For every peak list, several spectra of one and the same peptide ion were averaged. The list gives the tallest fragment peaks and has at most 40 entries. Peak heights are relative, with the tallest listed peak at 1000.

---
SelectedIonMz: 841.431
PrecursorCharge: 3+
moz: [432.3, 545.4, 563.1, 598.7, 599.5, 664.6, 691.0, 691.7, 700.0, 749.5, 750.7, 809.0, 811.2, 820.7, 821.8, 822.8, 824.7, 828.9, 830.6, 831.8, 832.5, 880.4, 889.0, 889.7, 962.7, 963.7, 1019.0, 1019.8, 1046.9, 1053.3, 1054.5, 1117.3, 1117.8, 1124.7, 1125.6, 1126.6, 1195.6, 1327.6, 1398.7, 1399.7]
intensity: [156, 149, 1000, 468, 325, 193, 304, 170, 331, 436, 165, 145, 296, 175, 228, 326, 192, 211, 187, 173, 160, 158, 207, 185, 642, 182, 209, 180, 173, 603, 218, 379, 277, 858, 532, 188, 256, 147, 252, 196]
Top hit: STTPVIM[+15.9949]VGPGTGIAPFMGFIQER
Reliability: 0.90
Runners-up: none found
Bond coverage: 11 of 23; Source protein: NADPH--cytochrome P450 reductase (Por, P00388); Order not shown by the fragments: S1-T3, P4-V5, V8-G9, P10-I14, P16-F17, G19-F20, Q22-R24
Assignments: y9^2+ 563.1; y9 1124.7; y18^2+ 962.7; y9 isotope 1125.6; y10^2+ or b13-H2O^2+ 598.7; y6 749.5; y21^2+ 1117.3; b15^2+ 700.0; b15-H2O^2+ 691.0; y15^2+ 811.2; y10 1195.6; b15 1398.7; y19^2+ 1019.0; y17^2+ 889.0; b15 isotope 1399.7; b14^2+ 664.6; y16-H2O^2+ 830.6; y7 880.4; y3 432.3; y4 545.4; b14 1327.6

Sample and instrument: The material is from Rattus norvegicus. Which fragmentation method? CID. Fragments were measured at unit resolution, so match them within 0.5 m/z.